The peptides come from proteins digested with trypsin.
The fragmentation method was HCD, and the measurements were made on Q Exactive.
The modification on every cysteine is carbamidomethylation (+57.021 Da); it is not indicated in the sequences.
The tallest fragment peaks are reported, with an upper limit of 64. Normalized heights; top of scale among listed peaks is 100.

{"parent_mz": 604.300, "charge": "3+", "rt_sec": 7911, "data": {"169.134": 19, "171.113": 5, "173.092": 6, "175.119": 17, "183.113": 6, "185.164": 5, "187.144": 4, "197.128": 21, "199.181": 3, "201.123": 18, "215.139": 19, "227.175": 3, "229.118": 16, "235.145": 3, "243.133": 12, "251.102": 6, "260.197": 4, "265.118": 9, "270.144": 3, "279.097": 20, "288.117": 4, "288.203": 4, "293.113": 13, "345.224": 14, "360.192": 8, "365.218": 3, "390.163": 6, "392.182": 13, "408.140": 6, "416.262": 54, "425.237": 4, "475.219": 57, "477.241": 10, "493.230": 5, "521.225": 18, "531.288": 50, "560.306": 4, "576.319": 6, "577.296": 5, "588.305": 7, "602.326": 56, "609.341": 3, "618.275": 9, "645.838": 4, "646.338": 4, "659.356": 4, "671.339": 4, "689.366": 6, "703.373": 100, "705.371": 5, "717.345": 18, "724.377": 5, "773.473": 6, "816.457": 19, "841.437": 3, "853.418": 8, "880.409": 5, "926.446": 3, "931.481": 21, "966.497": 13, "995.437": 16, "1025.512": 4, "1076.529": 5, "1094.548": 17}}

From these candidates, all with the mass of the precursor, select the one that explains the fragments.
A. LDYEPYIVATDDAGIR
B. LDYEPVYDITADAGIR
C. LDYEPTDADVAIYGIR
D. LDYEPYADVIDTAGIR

B, namely LDYEPVYDITADAGIR. Matches among the b and y ions: 10 for A, 18 for B, 8 for C and 9 for D.

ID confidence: firm
Assigned peaks:
169.13,internal PV-CO
171.11,internal GI
173.09,internal TA
175.12,y1
187.14,internal IT-CO
197.13,internal PV
201.12,a2
215.14,internal IT
229.12,b2
251.10,internal DY-CO
265.12,internal YE-CO
279.10,internal DY
288.12,internal TAD
288.20,y2
293.11,internal YE
345.22,y3
360.19,internal PVY
390.16,internal YEP
392.18,b3
408.14,internal DYE
416.26,y4
475.22,internal PVYD
493.23,a4
521.23,b4
531.29,y5
588.31,y11-H2O++
602.33,y6
618.28,b5
645.84,y12++
646.34,y12++ isotope
703.37,y7
717.35,b6
816.46,y8
880.41,b7
931.48,y9
995.44,b8
1076.53,y10-H2O
1094.55,y10
Looks chimeric with: IEIEDLMFAK (2+, m/z 604.82): b2 243.13, y3 365.22, y5 609.34, y7 853.42, y8 966.50